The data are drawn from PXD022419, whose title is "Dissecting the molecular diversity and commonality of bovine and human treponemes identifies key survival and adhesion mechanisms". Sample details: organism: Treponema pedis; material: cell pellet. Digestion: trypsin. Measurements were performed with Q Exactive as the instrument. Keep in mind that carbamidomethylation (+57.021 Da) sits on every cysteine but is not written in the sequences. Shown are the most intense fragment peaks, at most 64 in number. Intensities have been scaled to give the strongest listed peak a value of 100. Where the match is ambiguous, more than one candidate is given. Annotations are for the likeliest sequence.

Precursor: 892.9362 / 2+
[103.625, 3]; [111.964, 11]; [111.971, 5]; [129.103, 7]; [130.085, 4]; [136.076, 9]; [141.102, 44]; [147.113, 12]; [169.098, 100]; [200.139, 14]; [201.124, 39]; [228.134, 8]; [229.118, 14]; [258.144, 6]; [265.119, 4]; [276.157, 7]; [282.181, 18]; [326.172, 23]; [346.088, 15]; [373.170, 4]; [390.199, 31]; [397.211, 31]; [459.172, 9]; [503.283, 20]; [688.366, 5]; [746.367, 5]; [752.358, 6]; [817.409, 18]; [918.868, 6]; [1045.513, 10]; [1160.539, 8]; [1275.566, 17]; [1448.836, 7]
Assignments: 147.113: y1 +K; 276.157: y2 +E; 390.199: y3 +N; 503.283: y4 +I; 746.367: y6 +QD; 817.409: y7 +A; 1045.513: y9 +DL; 1160.539: y10 +D; 1275.566: y11 +D; 229.118: b2 +DL; 326.172: b3 +P; 397.211: b4 +A; 129.103: y1-H2O; 130.085: y1-NH3; 258.144: y2-H2O; 373.170: y3-NH3; 201.124: a2; 141.102: int PA-CO; 169.098: int PA; 200.139: int IN-CO; 228.134: int IN; 282.181: int LPA; 346.088: int DDD; 459.172: int IDDD
Possible identities:
1. DLPAIDDDLAQDINEK (very high, 99%)
Calculated monoisotopic mass: 1783.8476 Da
Mass error: +5.7 ppm
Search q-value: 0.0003
Protein: Trigger factor (tig, S5ZTX2)
Observed mass: 1783.858 Da
Residues the ladder does not order: D1-L2, D8-L9, Q11-D12